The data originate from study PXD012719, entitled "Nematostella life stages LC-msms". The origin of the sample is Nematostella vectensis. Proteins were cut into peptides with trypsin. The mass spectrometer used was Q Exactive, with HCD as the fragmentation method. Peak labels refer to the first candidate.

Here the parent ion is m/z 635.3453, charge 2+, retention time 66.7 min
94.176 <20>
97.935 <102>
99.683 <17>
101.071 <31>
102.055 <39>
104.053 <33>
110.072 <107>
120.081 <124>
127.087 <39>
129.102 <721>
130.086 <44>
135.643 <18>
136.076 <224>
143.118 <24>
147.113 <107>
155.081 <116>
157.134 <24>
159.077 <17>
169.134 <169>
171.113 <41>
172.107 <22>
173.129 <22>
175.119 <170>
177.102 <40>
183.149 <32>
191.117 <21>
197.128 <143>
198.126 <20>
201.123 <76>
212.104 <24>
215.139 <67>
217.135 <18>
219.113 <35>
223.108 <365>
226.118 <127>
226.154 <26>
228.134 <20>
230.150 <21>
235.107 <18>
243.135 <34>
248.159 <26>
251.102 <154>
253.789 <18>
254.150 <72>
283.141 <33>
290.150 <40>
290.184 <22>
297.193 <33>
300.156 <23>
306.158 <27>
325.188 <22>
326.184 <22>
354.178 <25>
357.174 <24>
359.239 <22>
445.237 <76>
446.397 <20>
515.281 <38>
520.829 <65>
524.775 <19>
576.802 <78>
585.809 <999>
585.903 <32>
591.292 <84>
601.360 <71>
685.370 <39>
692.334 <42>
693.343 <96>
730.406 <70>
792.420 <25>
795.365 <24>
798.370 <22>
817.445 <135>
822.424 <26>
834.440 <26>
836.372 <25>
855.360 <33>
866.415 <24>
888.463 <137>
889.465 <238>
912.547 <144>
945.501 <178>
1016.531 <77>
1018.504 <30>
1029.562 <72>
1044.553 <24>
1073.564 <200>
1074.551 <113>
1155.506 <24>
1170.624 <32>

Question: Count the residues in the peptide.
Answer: Its length is 13 residues.

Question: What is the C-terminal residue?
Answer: It is arginine (R).

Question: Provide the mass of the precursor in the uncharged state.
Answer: (m/z − 1.00728) × 2 = 1268.676 Da.

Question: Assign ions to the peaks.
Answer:
ion	m/z
y1 +R	175.119
y3 +LA	359.239
y5 +IE	601.360
y6 +E	730.406
y7 +S	817.445
y8 +A	888.463
y9 +G	945.501
y10 +A	1016.531
y11 +G	1073.564
y12 +P	1170.624
y12²⁺	585.809
b2 +VP	197.128
b3 +G	254.150
b4 +A	325.188
y12-H2O²⁺	576.802
a2	169.134
a3	226.154
a4	297.193
int(PGA)	226.118
int(PGAG)	283.141
int(PGAGA)	354.178
imm E	102.055

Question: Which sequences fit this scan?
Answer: VPGAGASEIELAR
Match confidence: 0.99

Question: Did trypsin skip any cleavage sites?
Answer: No.

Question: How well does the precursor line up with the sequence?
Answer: theoretical_mz=635.3435; error=+2.8 ppm.

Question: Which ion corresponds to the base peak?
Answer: Assignment for m/z 585.809: y12²⁺, i.e. the last 12 residues (PGAGASEIELAR), charge 2+.